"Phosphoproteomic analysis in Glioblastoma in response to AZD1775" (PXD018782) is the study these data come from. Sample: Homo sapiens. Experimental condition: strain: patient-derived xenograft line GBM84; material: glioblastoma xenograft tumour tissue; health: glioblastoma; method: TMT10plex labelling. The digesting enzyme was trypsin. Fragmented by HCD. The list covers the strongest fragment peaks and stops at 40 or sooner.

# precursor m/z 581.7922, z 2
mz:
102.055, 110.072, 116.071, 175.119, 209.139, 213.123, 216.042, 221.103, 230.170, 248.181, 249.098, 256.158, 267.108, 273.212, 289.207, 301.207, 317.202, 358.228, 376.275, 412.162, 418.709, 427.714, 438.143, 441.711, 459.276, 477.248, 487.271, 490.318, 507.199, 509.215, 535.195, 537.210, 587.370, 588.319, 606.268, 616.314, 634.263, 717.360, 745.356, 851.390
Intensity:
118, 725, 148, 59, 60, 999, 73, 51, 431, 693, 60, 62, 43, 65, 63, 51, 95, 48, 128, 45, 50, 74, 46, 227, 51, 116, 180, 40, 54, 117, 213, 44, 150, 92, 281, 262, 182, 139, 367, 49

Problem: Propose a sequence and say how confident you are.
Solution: {"[TMT6plex]-SPPPY[Phospho]VPP": 0.99}

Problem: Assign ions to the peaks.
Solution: 116.071 y1, 213.123 y2, 216.042 immonium Y(ph), 230.170 cleaved tag, 289.207 a1, 317.202 b1, 438.143 PPY[Phospho] internal, 535.195 PPPY[Phospho] internal, 537.210 y4-H2O, 634.263 PPPY[Phospho]V internal, 851.390 b5

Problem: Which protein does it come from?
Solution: Dystroglycan 1 (DAG1, Q14118), residues 888 to 895.

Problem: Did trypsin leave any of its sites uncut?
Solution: No.